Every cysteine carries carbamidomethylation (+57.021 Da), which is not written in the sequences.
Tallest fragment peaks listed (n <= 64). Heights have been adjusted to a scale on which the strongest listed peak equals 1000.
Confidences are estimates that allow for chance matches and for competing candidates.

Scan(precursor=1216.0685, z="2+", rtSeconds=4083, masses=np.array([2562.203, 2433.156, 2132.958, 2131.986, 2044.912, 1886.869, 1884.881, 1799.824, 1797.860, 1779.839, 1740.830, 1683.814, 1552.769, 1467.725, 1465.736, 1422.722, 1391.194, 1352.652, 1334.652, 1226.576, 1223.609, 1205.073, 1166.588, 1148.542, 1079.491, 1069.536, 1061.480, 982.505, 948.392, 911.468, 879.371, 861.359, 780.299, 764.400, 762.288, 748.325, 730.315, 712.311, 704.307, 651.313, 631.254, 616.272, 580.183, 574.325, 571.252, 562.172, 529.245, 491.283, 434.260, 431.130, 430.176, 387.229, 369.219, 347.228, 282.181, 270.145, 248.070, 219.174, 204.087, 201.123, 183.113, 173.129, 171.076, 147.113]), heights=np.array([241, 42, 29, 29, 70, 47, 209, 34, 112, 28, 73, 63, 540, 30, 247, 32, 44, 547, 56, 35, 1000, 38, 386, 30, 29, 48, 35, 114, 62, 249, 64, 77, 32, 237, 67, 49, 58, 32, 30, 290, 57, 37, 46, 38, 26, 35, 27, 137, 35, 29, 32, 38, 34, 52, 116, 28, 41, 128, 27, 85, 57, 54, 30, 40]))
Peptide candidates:
* VTVSCSGGMSLEGPSAFLCGSSLK - very high
Elemental formula: C101H167N27O36S3
Theoretical neutral mass: 2430.1229 Da
Error: -0.2 ppm
Intensity explained: 80%
Backbone bonds with an ion: 20 of 23
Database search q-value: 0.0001
Taxon: Homo sapiens
Fragment annotation: 147.113 is y1, 173.129 is a2, 183.113 is b2-H2O, 201.123 is b2, 248.070 is int SC, 282.181 is b3-H2O, 347.228 is y3, 434.260 is y4, 491.283 is y5, 529.245 is b5-H2O, 616.272 is b6-H2O, 651.313 is y6, 730.315 is b8-H2O, 748.325 is b8, 764.400 is y7, 861.359 is b9-H2O, 879.371 is b9, 911.468 is y8, 948.392 is b10-H2O, 982.505 is y9, 1061.480 is b11-H2O, 1069.536 is y10, 1079.491 is b11, 1166.588 is y11, 1223.609 is y12, 1334.652 is y13-H2O, 1352.652 is y13, 1465.736 is y14, 1552.769 is y15, 1683.814 is y16, 1740.830 is y17, 1779.839 is y18-H2O, 1797.860 is y18, 1884.881 is y19, 2044.912 is y20

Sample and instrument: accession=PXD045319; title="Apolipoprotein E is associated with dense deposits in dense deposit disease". Species of origin: Homo sapiens. Peptides were generated by digestion with trypsin.